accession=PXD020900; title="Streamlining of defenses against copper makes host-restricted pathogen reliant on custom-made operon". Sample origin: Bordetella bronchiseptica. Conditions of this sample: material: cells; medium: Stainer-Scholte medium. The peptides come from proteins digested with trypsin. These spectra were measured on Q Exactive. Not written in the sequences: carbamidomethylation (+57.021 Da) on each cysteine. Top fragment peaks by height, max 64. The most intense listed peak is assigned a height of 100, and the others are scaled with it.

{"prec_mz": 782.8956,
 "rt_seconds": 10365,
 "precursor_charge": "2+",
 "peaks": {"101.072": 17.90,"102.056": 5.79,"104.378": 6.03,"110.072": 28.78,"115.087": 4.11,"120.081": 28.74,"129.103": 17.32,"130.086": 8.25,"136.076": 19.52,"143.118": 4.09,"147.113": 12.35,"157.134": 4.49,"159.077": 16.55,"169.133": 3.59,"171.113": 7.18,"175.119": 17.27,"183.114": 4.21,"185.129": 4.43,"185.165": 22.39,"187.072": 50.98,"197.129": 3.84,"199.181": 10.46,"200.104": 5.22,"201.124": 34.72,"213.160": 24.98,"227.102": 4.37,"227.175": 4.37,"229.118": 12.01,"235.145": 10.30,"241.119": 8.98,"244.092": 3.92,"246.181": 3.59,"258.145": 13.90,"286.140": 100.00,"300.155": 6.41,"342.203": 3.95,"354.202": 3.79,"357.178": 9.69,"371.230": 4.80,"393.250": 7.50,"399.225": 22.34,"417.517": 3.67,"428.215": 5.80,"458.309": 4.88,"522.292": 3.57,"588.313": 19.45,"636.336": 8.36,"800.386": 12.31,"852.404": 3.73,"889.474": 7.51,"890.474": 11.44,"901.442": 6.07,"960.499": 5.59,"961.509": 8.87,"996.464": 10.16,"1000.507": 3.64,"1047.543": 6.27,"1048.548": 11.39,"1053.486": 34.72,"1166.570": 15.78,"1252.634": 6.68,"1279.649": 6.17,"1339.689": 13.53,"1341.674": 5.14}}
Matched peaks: {"y1+ +K": 147.11, "y2+ +V": 246.18, "y3+ +F": 393.25, "y4+ +E": 522.29, "y5+ +N": 636.34, "y7+ +TD": 852.40, "y9+ +GS": 996.46, "y10+ +G": 1053.49, "y11+ +L": 1166.57, "y12+ +L": 1279.65, "b2+ +DA": 187.07, "b3+ +V": 286.14, "b4+ +L": 399.23, "y1-H2O+": 129.10, "y1-NH3+": 130.09, "a2+": 159.08, "a3+": 258.15, "a4+": 371.23, "AV-CO internal": 143.12, "AV internal": 171.11, "VL-CO internal": 185.17, "LL-CO internal": 199.18, "VL internal": 213.16, "LL internal": 227.18, "NE internal": 244.09, "E immonium": 102.06, "F immonium": 120.08}
Candidate sequences: {"DAVLLGGSTDNEFVK": "99%"}
Modified residues: none
Formula: C68H109N17O25
Monoisotopic mass: 1563.7781 Da
Mass error: -0.9 ppm
Explained intensity: 57%
Organism: Bordetella bronchiseptica
Precursor neutral mass: 1563.777 Da